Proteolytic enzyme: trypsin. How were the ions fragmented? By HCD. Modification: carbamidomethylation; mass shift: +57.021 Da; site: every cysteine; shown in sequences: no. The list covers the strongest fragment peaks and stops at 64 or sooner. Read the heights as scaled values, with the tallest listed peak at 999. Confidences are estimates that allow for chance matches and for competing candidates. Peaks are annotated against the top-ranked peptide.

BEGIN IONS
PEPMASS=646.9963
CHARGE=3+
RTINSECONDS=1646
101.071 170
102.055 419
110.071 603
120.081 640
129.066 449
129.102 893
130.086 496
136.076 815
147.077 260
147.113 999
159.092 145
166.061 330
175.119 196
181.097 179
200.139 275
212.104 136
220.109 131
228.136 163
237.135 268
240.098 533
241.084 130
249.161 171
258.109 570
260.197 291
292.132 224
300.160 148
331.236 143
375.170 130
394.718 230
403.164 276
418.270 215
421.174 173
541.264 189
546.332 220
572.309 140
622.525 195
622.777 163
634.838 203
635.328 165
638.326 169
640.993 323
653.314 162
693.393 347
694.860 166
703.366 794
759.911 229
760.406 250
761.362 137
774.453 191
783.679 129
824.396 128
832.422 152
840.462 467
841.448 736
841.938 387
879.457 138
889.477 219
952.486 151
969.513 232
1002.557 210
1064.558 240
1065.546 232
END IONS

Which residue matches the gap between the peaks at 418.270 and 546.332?
The gap is 128.062, which matches glutamine (Q), residue mass 128.059.

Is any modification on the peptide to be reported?
No modifications to list.

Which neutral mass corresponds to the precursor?
Result 1937.967 Da; calc: (m/z − 1.00728) × 3.

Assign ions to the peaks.
147.11 = y(1), 260.20 = y(2), 331.24 = y(3), 418.27 = y(4), 546.33 = y(5), 693.39 = y(6), 840.46 = y(7), 969.51 = y(8), 634.84 = y(11)++, 703.37 = y(12)++, 759.91 = y(13)++, 841.45 = y(14)++, 258.11 = b(2), 421.17 = b(3), 761.36 = b(12)++, 129.10 = y(1)-H2O, 130.09 = y(1)-NH3, 952.49 = y(8)-NH3, 694.86 = y(12)-NH3++, 240.10 = b(2)-H2O, 241.08 = b(2)-NH3, 403.16 = b(3)-H2O, 653.31 = b(5)-H2O, 541.26 = b(9)-H2O++, 102.06 = a(1), 640.99 = parent-H2O+++, 292.13 = internal-QY, 101.07 = immonium Q, 110.07 = immonium H, 120.08 = immonium F, 136.08 = immonium Y, 760.41 = y(13)++ 13C

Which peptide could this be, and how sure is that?
EQYLHGNKEFFQSAIK (confidence 99%)

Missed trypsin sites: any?
Missed cleavages: 1; C-terminal to K8.

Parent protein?
Serpin I2 (SERPINI2, O75830), residues 121 to 136.